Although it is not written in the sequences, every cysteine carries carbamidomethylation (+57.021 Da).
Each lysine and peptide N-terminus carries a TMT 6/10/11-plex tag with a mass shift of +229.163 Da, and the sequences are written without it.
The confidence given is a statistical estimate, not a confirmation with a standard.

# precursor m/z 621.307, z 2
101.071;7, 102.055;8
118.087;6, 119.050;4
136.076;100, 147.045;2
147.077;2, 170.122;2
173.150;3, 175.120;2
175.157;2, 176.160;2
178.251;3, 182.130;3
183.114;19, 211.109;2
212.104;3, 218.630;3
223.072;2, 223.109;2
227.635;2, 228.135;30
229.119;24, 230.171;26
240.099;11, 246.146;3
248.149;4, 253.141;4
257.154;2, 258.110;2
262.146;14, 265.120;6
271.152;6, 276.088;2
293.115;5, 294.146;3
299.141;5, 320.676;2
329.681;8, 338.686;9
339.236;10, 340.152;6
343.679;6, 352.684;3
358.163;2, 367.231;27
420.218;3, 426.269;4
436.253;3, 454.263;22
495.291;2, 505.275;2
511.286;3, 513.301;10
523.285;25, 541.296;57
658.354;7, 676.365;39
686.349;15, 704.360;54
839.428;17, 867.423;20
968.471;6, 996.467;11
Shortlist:
  HSSYYEQV, 99%
Modifications: only the fixed ones
Explained intensity: 80%
Backbone bonds with an ion: 7 of 7
Protein match: Uncharacterized protein (Dhaf_2993, B8FYU3)
Location: 30-37
Protein's organism: Desulfitobacterium hafniense
Fragment ions: imm Q = 101.07, imm E = 102.06, y1 = 118.09, imm Y = 136.08, y2-H2O = 228.14, y2-NH3 = 229.12, whole tag = 230.17, int. EQ-H2O = 240.10, y2 = 246.15, int. EQ = 258.11, int. YE-CO = 265.12, int. YE = 293.12, a1 = 339.24, b4-H2O²⁺ = 343.68, b4²⁺ = 352.68, y3-NH3 = 358.16, b1 = 367.23, a2 = 426.27, b2-H2O = 436.25, b2 = 454.26, a3 = 513.30, b3-H2O = 523.29, b3 = 541.30, a4 = 676.37, b4-H2O = 686.35, b4 = 704.36, a5 = 839.43, b5 = 867.42, a6 = 968.47, b6 = 996.47

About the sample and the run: The material is from Desulfitobacterium hafniense DCB-2. Experimental condition: strain: DCB-2; material: cells; extract: OFF-Gel peptide fraction; fraction: 04. Proteolysis was carried out with trypsin. For these measurements the instrument was Orbitrap Fusion Lumos and fragmentation was done by HCD.